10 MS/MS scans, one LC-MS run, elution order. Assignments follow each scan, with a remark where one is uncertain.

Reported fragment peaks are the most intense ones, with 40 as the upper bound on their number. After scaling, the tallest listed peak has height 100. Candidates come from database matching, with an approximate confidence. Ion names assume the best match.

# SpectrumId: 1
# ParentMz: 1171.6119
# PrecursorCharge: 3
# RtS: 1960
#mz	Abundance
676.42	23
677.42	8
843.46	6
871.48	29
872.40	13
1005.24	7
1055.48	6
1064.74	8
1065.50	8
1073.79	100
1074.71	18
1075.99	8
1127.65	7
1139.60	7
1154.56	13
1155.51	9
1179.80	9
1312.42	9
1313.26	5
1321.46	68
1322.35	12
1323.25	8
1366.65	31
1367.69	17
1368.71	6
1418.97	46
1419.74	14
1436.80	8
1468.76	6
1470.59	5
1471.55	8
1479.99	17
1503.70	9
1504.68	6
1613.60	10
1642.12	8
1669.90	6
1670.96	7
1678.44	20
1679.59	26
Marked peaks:
| m/z | ion |
|---|---|
| 676.42 | y4 |
| 677.42 | y4 iso1 |
| 843.46 | a7 |
| 871.48 | b7 |
| 872.40 | b7 iso1 |
| 1005.24 | b18²⁺ |
| 1055.48 | b9 |
| 1064.74 | y19-H2O²⁺ |
| 1073.79 | y19²⁺ |
| 1075.99 | y30³⁺ |
| 1154.56 | b10 |
| 1155.51 | b10 iso1 |
| 1179.80 | y21²⁺ |
| 1321.46 | y24²⁺ |
| 1366.65 | b12 |
| 1367.69 | b12 iso1 |
| 1418.97 | b27²⁺ |
| 1470.59 | y27-H2O²⁺ |
| 1479.99 | y27²⁺ |
| 1503.70 | y13 |
| 1504.68 | y13 iso1 |
| 1613.60 | y30²⁺ |
Best candidate: [+229.1629]-GPGLSTEPSVPDAQVSTRPSQSAGNADVNSK[+229.1629] picked at isotope +1
Estimated confidence: 0.35

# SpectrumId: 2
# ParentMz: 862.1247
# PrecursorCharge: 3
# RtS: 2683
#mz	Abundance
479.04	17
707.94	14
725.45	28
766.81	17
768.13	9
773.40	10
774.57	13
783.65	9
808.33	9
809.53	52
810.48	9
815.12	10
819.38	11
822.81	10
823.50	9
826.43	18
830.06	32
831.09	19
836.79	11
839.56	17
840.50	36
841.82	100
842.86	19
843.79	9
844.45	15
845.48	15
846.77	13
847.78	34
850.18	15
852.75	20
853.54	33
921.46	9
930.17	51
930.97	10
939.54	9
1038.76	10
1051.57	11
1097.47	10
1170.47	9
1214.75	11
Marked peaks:
| m/z | ion |
|---|---|
| 479.04 | b6²⁺ |
| 707.94 | b10²⁺ or b16³⁺ |
| 725.45 | y4 |
| 773.40 | b11²⁺ |
| 840.50 | y5 |
| 841.82 | b5 |
| 842.86 | b5 iso1 |
| 930.17 | b14²⁺ |
| 939.54 | y6 |
| 1038.76 | y7 |
| 1214.75 | b8 |
Best candidate: [+229.1629]-RLRGEDEEAEMVVDYVSK[+229.1629] picked at isotope +1
Estimated confidence: 0.90
Molecular formula: C105[13C]8H185N27[15N]2O37S; Protein's organism: Mus musculus

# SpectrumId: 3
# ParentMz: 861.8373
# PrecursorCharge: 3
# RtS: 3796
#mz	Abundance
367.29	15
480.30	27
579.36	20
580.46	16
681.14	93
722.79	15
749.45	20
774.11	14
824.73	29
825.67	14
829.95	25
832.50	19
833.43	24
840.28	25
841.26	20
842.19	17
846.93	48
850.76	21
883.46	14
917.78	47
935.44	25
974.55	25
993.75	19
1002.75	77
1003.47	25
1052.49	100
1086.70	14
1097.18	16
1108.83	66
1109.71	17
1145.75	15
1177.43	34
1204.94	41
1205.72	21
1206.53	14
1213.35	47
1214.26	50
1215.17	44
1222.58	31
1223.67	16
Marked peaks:
| m/z | ion |
|---|---|
| 367.29 | b1 |
| 480.30 | b2 |
| 579.36 | b3 |
| 681.14 | y10²⁺ |
| 749.45 | b5 |
| 774.11 | y12²⁺ |
| 824.73 | y13²⁺ |
| 846.93 | b14-H2O²⁺ |
| 917.78 | y14²⁺ |
| 935.44 | b6 |
| 993.75 | y16-H2O²⁺ |
| 1002.75 | y16²⁺ |
| 1052.49 | y17²⁺ |
| 1108.83 | y18²⁺ |
| 1145.75 | y8 |
| 1204.94 | b18²⁺ |
| 1222.58 | b9 |
| 1223.67 | b9 iso1 |
Best candidate: [+229.1629]-HLVGLWTADNTTATNLLK[+229.1629]R picked at isotope +1
Estimated confidence: 0.99
Molecular formula: C110[13C]8H194N30[15N]2O32; Protein's organism: Mus musculus

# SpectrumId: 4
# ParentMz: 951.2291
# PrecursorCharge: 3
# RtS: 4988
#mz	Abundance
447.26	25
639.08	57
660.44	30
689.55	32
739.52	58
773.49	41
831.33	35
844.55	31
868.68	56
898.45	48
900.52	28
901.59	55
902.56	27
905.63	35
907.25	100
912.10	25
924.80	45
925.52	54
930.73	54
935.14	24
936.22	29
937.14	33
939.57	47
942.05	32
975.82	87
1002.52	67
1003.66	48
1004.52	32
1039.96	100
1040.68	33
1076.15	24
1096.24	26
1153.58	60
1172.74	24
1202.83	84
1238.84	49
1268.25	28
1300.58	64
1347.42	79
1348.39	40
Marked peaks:
| m/z | ion |
|---|---|
| 447.26 | y2 |
| 639.08 | b8²⁺ |
| 660.44 | y4 |
| 689.55 | b9²⁺ |
| 773.49 | y5 |
| 844.55 | y6 |
| 868.68 | b13²⁺ |
| 901.59 | y7 |
| 902.56 | y7 iso1 |
| 925.52 | b14²⁺ |
| 975.82 | b15²⁺ |
| 1002.52 | y8 |
| 1003.66 | y8 iso1 |
| 1039.96 | b17²⁺ |
| 1096.24 | b18²⁺ |
| 1153.58 | b19²⁺ |
| 1172.74 | y10 |
| 1202.83 | b20²⁺ |
Best candidate: [+229.1629]-SVVMGTK[+229.1629]DTVTTGLTGALNVAK[+229.1629] picked at isotope +1
Estimated confidence: 0.99
Molecular formula: C116[13C]12H223N28[15N]3O38S; Protein's organism: Mus musculus

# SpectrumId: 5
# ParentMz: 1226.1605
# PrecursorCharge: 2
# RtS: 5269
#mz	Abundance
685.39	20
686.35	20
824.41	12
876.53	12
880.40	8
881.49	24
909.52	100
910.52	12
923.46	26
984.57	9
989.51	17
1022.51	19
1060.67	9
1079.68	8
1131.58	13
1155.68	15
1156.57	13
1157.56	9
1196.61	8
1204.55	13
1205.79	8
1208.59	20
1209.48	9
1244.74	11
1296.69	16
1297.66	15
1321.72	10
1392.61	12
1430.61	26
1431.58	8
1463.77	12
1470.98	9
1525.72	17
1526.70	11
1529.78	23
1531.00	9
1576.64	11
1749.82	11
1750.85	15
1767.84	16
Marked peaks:
| m/z | ion |
|---|---|
| 685.39 | b5 |
| 880.40 | y7 |
| 909.52 | b7-NH3 |
| 910.52 | b7-NH3 iso1 |
| 1022.51 | b9-H2O |
| 1155.68 | b10 |
| 1156.57 | b10 iso1 |
| 1392.61 | y12-H2O |
Best candidate: [+229.1629]-GAIVDQLGGDLNSTPLHWATR picked at isotope +1
Estimated confidence: 0.35
Could also be: [+229.1629]-GAIVDQLGGDLN[+0.9840]STPLHWATR (0.20); [+229.1629]-AAK[+229.1629]SDGAAAVAGPGPEGPAGADR (0.05)

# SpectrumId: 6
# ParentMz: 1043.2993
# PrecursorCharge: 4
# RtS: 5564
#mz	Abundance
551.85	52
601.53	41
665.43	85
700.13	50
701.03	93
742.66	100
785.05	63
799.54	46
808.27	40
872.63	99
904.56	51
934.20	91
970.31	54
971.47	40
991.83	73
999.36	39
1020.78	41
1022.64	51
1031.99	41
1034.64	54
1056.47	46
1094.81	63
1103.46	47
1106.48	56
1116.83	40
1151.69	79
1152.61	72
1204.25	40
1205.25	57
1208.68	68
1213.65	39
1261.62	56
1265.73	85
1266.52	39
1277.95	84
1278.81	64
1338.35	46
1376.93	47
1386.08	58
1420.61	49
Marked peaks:
| m/z | ion |
|---|---|
| 551.85 | b5²⁺ |
| 601.53 | b6²⁺ |
| 665.43 | b7²⁺ |
| 701.03 | b8²⁺ |
| 872.63 | b11²⁺ |
| 904.56 | y6 |
| 934.20 | y15²⁺ |
| 991.83 | y16²⁺ |
| 1094.81 | b15²⁺ |
| 1208.68 | b17²⁺ |
| 1213.65 | y20²⁺ |
| 1261.62 | y9 |
| 1265.73 | b18²⁺ |
| 1277.95 | y21²⁺ |
| 1386.08 | b21²⁺ |
| 1420.61 | y24²⁺ |
Best candidate: [+229.1629]-K[+229.1629]EEQEVQATLESEEVDLNAGLHGNWTLENAK[+229.1629] picked at isotope +1
Estimated confidence: 0.90
Molecular formula: C172[13C]12H293N44[15N]3O62; Protein's organism: Mus musculus

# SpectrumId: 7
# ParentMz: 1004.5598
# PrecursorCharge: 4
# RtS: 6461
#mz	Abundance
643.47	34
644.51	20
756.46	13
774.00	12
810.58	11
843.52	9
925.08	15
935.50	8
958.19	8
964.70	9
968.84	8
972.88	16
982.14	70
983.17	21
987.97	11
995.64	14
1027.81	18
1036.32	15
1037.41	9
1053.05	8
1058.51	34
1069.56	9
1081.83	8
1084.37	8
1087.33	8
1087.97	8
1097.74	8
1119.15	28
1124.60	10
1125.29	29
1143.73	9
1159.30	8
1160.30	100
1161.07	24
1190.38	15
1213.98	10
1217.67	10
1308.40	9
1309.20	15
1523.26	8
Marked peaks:
| m/z | ion |
|---|---|
| 643.47 | y4 |
| 756.46 | y5 |
| 843.52 | y6 |
| 925.08 | b17²⁺ |
| 1027.81 | y15²⁺ |
| 1084.37 | y16²⁺ |
| 1160.30 | b19²⁺ |
| 1213.98 | y9 |
| 1309.20 | b22²⁺ |
| 1523.26 | b26²⁺ |
Best candidate: [+229.1629]-STNVAVDSGGFDELGGLLK[+229.1629]PTVAS[+27.9949]QNQSLPVAK[+229.1629]
Estimated confidence: 0.25
Could also be: [+229.1629]-STNVAVDSGGFDELGGLLK[+229.1629]PT[+27.9949]VASQNQSLPVAK[+229.1629] (0.10)

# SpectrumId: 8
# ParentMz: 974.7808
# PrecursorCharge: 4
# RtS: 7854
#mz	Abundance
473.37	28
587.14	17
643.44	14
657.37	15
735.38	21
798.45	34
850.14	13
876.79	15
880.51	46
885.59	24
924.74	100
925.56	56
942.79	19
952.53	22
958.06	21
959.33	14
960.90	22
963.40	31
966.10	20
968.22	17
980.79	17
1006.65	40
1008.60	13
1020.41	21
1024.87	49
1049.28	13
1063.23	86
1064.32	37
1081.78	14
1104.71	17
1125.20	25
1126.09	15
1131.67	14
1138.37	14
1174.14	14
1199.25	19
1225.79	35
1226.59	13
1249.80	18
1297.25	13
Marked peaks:
| m/z | ion |
|---|---|
| 657.37 | b4 |
| 735.38 | y4 |
| 924.74 | b15²⁺ or y11²⁺ |
| 968.22 | y12²⁺ |
| 1024.87 | b17²⁺ |
| 1081.78 | y14²⁺ |
| 1125.20 | y15²⁺ |
Best candidate: [+229.1629]-SNLLTQDNGILTFSNLSPGQYYFK[+229.1629]PMMK[+229.1629] picked at isotope +1
Estimated confidence: 0.85
Molecular formula: C169[13C]12H283N38[15N]3O49S2; Protein's organism: Mus musculus

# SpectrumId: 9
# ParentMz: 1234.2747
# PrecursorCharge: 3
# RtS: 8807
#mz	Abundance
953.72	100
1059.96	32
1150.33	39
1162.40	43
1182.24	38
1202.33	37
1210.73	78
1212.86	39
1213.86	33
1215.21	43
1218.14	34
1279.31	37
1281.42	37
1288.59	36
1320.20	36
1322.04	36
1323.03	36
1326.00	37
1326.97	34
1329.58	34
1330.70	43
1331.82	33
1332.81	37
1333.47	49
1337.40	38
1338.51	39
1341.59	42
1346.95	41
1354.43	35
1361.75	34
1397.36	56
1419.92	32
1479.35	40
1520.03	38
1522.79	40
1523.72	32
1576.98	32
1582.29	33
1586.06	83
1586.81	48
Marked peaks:
| m/z | ion |
|---|---|
| 953.72 | y18²⁺ |
| 1059.96 | y20²⁺ |
| 1150.33 | b9 |
| 1281.42 | b10 |
| 1332.81 | y25²⁺ |
| 1338.51 | y13 |
| 1397.36 | y26²⁺ |
| 1520.03 | y28²⁺ |
| 1522.79 | y15 |
| 1523.72 | y15 iso1 |
| 1586.06 | y29²⁺ |
Best candidate: [+229.1629]-GGADMFVENMPGFPDNIRPSSSGGYWVAAATIR picked at isotope +1
Estimated confidence: 0.25

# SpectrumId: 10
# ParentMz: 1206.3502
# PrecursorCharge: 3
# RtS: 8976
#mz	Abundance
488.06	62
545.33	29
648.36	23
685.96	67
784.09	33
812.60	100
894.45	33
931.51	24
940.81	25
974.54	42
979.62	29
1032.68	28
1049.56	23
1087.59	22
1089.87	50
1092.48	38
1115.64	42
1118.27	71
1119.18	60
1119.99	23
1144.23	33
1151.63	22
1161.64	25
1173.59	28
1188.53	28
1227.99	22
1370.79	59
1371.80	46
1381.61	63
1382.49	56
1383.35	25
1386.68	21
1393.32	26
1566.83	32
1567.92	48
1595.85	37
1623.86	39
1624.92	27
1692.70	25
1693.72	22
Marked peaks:
| m/z | ion |
|---|---|
| 488.06 | y5²⁺ |
| 545.33 | y6²⁺ |
| 648.36 | b4 |
| 685.96 | y9²⁺ |
| 784.09 | y11²⁺ |
| 812.60 | y12²⁺ |
| 894.45 | b6 |
| 940.81 | b15²⁺ |
| 974.54 | y5 |
| 1089.87 | y6 |
| 1370.79 | y9 |
| 1371.80 | y9 iso1 |
| 1381.61 | b10 |
| 1382.49 | b10 iso1 |
| 1386.68 | b25²⁺ |
| 1566.83 | y11 or y25²⁺ |
| 1595.85 | y26²⁺ |
| 1623.86 | y12 |
| 1624.92 | y12 iso1 |
| 1692.70 | b13 |
| 1693.72 | b13 iso1 |
Best candidate: [+229.1629]-VVGYFVSGC[+125.0477]DPTIMGIGPVPAIN[+0.9840]GALK[+229.1629]K[+229.1629]
Estimated confidence: 0.90
Molecular formula: C158[13C]12H273N34[15N]3O44S2; Protein's organism: Mus musculus

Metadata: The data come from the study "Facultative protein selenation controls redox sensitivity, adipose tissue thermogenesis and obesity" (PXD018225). This sample is of Mus musculus origin. Digestion protease: trypsin. Data were collected with CID fragmentation on LTQ Orbitrap Velos. MS2 resolution: low (0.5 m/z tolerance).